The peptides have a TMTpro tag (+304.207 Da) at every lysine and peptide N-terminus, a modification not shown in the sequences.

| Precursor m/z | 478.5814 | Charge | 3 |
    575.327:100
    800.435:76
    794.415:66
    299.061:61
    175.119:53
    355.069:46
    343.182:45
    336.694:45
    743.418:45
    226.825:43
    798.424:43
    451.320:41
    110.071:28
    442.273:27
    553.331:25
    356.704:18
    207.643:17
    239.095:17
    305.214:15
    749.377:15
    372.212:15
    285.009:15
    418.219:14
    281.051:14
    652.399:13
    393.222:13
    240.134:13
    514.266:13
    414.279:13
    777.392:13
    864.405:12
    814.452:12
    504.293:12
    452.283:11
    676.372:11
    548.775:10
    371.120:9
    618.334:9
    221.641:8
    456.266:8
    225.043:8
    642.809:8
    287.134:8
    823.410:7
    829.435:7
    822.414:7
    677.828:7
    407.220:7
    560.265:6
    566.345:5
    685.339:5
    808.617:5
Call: HQDMTVWGR
Confidence in the match: 98%
Could also be: none found
Monoisotopic mass: 1432.7206 Da; Mass error: +1.2 ppm; Backbone bonds with an ion: 6 of 8; Source protein: Organic solvent tolerance protein (Bd3337, Q6MI38); Organism: Bdellovibrio bacteriovorus; Observed mass: 1432.722 Da
Marked peaks:
  175.119 y1
  418.219 y3
  618.334 y5
  749.377 y6
  864.405 y7
  442.273 b1
  221.641 b1^2+
  343.182 b3^2+
  414.279 a1
  110.071 imm H
  305.214 whole tag

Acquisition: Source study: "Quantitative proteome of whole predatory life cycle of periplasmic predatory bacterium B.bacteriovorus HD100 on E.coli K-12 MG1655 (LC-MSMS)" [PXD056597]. The sample analysed here came from Bdellovibrio bacteriovorus HD100. Experimental condition: strain: HD100 and K-12 MG1655; material: cell pellet; genotype: wild type; medium: Ca/HEPES buffer. Enzyme used for proteolysis: trypsin. Which instrument? Orbitrap Fusion Lumos.